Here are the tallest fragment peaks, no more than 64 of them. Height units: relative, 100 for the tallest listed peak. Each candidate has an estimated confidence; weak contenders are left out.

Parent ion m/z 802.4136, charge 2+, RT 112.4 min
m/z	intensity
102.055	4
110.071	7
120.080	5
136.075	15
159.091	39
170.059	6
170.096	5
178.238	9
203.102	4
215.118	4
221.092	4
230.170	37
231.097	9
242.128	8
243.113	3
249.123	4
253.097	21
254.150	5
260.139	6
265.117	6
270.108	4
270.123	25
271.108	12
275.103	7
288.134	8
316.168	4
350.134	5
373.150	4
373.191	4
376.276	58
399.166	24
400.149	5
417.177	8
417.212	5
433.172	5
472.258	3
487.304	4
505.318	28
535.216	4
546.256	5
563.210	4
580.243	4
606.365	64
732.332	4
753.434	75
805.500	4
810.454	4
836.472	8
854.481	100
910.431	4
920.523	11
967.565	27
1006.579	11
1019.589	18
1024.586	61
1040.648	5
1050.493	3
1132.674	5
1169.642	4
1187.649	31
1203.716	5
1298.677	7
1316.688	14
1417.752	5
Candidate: WTEYGLTFTEK(tmt), 0.99
Mods: a TMT 6/10/11-plex tag on K11 | Formula: C73[13C]4H111N14[15N]O22 | Calculated monoisotopic mass: 1602.8133 Da | Error: -0.4 ppm | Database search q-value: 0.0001 | Protein: Non-selective voltage-gated ion channel VDAC1 (VDAC2, A0ABI8A0Q6) | Taxon: Felis catus | Neutral mass: 1602.813 Da
Explained peaks:
y1	376.276
y2	505.318
y3	606.365
y4	753.434
y5	854.481
y6	967.565
y7	1024.586
y8	1187.649
y9	1316.688
y10	1417.752
b2	288.134
b3	417.177
b4	580.243
y2-H2O	487.304
y5-H2O	836.472
y7-H2O	1006.579
y8-H2O	1169.642
y9-H2O	1298.677
b2-H2O	270.123
b3-H2O	399.166
b6-H2O	732.332
a2	260.139
internal-TE-CO	203.102
internal-YG	221.092
internal-TE	231.097
internal-TF	249.123
internal-EYG	350.134
imm(E)	102.055
imm(F)	120.080
imm(Y)	136.075
imm(W)	159.091
intact tag	230.170

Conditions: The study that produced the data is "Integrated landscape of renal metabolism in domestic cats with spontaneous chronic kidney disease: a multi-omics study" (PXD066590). This sample is of Felis catus origin. Sample details: material: kidney medulla. Proteins were proteolysed with trypsin. What were the spectra measured on? Orbitrap Fusion Lumos.